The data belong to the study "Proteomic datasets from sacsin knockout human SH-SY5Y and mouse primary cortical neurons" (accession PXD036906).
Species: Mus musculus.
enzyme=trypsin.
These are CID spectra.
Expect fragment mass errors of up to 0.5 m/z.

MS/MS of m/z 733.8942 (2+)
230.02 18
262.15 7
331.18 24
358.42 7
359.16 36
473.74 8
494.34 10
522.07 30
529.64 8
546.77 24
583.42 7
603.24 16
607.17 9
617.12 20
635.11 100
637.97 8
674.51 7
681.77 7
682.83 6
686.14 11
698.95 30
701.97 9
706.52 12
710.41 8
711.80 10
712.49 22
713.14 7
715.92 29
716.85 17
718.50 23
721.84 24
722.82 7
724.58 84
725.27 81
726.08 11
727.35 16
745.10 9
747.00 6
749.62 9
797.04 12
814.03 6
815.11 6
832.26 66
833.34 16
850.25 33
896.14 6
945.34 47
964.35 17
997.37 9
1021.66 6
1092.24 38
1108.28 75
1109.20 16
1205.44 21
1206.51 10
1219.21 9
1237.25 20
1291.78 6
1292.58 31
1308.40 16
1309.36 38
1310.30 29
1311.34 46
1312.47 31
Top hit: (tmt)-EYLSQNQLSR - 99%
Mods: a TMT 6/10/11-plex tag on the N-terminus
Calculated mass: 1465.7728 Da
Precursor error: +0.7 ppm
Matched intensity: 50%
Backbone bonds with an ion: 9 of 9
Residues whose order the peaks leave open: none
Peak assignments: 262.15 (y2), 745.10 (y6), 832.26 (y7), 945.34 (y8), 1108.28 (y9), 359.16 (b1), 522.07 (b2), 635.11 (b3), 850.25 (b5), 964.35 (b6), 1092.24 (b7), 1205.44 (b8), 1292.58 (b9), 331.18 (a1), 607.17 (a3), 617.12 (y5 or b3-H2O), 724.58 (precursor-H2O++), 833.34 (y7 iso1), 1109.20 (y9 iso1), 1206.51 (b8 iso1)